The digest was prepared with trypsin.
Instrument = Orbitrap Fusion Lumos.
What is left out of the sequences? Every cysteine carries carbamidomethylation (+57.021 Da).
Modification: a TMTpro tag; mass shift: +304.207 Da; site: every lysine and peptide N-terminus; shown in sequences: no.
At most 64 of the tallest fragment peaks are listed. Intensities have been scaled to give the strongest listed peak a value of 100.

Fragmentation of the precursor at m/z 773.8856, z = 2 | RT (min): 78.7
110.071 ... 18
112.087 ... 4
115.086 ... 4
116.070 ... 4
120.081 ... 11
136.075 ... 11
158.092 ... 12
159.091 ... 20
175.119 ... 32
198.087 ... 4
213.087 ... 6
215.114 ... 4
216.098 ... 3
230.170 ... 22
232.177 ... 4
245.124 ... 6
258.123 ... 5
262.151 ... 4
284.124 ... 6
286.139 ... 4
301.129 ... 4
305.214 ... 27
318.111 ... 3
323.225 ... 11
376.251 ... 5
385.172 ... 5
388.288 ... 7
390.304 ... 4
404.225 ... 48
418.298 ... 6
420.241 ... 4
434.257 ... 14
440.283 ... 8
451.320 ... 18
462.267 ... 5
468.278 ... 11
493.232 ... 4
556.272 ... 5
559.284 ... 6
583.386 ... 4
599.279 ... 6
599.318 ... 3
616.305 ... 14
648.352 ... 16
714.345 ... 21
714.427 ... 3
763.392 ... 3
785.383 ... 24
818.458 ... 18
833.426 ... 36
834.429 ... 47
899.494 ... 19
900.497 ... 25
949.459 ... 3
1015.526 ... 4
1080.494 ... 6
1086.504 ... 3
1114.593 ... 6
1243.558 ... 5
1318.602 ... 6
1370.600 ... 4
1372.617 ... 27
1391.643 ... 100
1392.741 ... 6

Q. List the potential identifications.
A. YMDAWNTVSR
Certainty: very strong, 99%
Other contenders: none close

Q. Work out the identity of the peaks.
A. y7 = 833.426, y1 = 175.119, cleaved tag = 305.214, b4 = 785.383, b3 = 714.345, immonium W = 159.091, y1-17 = 158.092, b1 = 468.278, immonium Y = 136.075, a1 = 440.283, y2-17 = 245.124, y5-17 = 559.284, y4 = 462.267, immonium R-17 = 112.087, y2 = 262.151, int. MDA = 318.111, b2 = 599.318

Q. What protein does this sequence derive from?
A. Mitochondrial import inner membrane translocase subunit Tim13 (Timm13, P62075), residues 73 to 82.

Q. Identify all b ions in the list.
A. b1, b2, b3 and b4.